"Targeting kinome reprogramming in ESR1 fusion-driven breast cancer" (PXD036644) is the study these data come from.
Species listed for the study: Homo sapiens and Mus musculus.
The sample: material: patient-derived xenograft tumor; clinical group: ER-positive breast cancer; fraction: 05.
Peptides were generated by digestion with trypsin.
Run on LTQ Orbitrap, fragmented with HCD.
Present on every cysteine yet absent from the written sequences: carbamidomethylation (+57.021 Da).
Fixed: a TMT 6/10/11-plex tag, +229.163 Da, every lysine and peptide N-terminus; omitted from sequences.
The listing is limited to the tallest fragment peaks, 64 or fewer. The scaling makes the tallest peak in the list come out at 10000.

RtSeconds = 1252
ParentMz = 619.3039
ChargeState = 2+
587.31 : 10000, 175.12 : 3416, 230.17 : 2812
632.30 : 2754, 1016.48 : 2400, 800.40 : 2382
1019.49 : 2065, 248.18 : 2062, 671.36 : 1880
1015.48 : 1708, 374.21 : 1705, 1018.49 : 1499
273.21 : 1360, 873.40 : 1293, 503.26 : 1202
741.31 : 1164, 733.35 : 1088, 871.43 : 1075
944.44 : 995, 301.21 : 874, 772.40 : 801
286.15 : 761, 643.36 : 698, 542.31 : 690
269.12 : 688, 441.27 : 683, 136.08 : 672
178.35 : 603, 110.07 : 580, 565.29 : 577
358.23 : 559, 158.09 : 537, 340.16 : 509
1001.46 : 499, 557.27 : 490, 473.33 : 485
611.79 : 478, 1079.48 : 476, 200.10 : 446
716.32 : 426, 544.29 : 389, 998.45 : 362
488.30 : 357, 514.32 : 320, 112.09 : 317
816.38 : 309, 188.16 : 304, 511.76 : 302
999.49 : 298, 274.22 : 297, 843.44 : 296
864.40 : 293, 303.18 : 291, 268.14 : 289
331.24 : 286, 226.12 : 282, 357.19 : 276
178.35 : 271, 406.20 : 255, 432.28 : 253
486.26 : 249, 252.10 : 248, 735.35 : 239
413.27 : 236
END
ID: AGM(+15.99)TEEAQR
Match confidence: high
Modified residues: oxidation on M3; Chemical formula: C46[13C]4H85N14[15N]O19S; Calculated monoisotopic mass: 1236.5971 Da; Mass error: -3.1 ppm; Cleavages seen: 8 of 8; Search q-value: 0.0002
Interpreted peaks: prec-CH4SO++ 587.31, y(1) 175.12, tag ion 230.17, y(5) 632.30, b(6)-CH4SO 800.40, b(5)-CH4SO 671.36, y(3) 374.21, a(1) 273.21, y(8)-CH4SO 873.40, y(4) 503.26, y(6) 733.35, b(7)-CH4SO 871.43, b(1) 301.21, y(2)-NH3 286.15, b(4)-CH4SO 542.31, b(3)-CH4SO 441.27, b(2) 358.23, y(1)-NH3 158.09, y(6)-NH3 716.32, immonium R-NH3 112.09, y(7)-CH4SO 816.38, b(8)-CH4SO 999.49, b(6) 864.40, y(2) 303.18, y(3)-NH3 357.19, b(5) 735.35